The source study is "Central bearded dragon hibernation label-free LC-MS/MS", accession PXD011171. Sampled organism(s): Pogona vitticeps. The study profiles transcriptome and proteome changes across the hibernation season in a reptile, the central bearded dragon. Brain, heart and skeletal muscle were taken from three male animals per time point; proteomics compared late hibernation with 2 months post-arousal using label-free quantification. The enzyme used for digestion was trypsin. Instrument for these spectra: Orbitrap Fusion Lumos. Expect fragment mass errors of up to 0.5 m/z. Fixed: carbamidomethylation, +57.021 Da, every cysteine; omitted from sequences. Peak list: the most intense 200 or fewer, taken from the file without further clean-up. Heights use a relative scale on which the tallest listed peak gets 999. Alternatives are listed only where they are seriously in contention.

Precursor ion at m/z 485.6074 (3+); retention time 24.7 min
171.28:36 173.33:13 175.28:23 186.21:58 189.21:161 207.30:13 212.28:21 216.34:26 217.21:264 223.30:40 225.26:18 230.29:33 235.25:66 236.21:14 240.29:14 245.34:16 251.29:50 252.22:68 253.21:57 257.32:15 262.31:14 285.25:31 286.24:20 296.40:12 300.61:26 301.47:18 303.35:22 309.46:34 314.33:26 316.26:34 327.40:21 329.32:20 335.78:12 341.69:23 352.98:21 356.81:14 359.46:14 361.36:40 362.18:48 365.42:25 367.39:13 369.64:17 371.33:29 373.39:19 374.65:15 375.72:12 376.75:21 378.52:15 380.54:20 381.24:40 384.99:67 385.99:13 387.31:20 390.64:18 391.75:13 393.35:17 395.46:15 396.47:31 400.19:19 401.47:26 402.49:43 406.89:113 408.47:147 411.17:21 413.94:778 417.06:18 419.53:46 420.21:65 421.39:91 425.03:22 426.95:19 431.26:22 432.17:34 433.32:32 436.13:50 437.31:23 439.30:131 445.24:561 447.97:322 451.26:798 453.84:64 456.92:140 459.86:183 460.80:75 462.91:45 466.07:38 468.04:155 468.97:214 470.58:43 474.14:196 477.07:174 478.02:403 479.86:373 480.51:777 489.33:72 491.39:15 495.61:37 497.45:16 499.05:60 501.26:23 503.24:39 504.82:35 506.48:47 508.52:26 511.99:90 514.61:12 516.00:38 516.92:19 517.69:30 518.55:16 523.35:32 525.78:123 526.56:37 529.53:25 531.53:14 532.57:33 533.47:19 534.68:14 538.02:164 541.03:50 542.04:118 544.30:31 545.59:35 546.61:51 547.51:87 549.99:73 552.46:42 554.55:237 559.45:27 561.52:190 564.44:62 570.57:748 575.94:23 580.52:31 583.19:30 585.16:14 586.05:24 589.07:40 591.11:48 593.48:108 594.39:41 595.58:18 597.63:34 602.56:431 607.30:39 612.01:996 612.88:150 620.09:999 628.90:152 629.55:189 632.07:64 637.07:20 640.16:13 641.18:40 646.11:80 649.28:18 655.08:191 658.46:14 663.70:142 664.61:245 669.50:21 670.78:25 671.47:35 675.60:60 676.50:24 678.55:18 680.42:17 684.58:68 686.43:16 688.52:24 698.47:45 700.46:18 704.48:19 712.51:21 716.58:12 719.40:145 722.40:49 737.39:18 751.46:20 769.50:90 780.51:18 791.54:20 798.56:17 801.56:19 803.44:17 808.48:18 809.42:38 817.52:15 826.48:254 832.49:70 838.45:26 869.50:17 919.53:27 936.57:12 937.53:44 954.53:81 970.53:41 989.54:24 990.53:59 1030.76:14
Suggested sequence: SEVGKKGPGRPAGSK
Probability correct: 99%
Monoisotopic mass: 1453.8001 Da
Bonds covered: 9 of 14
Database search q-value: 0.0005
Protein: High mobility group protein B2 (HMGB2, A0ABM5GIR7)
Protein positions: 167-181
Observed mass: 1453.800 Da
Explained peaks:
769.50 y8
826.48 y9
954.53 y10
478.02 y10++
542.04 y11++
570.57 y12++
620.09 y13++
456.92 y14+++
217.21 b2
316.26 b3
629.55 b6
547.51 b11++
655.08 b14++
468.97 y10-H2O++
561.52 y12-H2O++
602.56 b13-H2O++
189.21 a2
413.94 y9++ or y13+++
479.86 precursor-H2O+++